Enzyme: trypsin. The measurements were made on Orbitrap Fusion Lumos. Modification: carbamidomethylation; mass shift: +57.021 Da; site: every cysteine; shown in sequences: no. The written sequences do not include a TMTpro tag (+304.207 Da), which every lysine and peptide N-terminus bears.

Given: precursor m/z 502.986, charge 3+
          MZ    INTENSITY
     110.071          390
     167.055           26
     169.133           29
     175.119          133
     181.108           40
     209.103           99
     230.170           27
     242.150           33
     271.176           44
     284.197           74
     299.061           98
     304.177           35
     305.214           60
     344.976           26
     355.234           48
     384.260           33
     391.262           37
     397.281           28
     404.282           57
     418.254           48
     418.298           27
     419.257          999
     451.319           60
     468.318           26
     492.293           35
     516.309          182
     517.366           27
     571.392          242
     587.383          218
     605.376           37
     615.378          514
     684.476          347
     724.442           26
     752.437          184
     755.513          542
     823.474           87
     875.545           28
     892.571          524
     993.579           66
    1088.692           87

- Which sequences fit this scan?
  NPVHAIGLLIR
Confidence: very strong, 99%

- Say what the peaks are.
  {"Imm-H": 110.07, "y1": 175.12, "HA-CO internal": 181.11, "HA internal": 209.10, "AIG internal": 242.15, "y2-NH3": 271.18, "IGL internal": 284.20, "whole tag": 305.21, "AIGL internal": 355.23, "y3-NH3": 384.26, "a1": 391.26, "IGLL internal": 397.28, "b1": 419.26, "b2": 516.31, "y5": 571.39, "a3": 587.38, "b3": 615.38, "y6": 684.48, "a4": 724.44, "b4": 752.44, "y7": 755.51, "b5": 823.47, "y8-NH3": 875.55, "y8": 892.57, "b7": 993.58, "y10": 1088.69}

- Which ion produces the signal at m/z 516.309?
  m/z 516.309 is identified as b2, representing the first 2 residues (NP), charge 1+.

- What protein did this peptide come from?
  Nuclear pore complex protein Nup160 (Nup160, Q9Z0W3), residues 633 to 643.

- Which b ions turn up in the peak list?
  b1, b2, b3, b4, b5 and b7.

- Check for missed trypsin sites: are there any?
  None.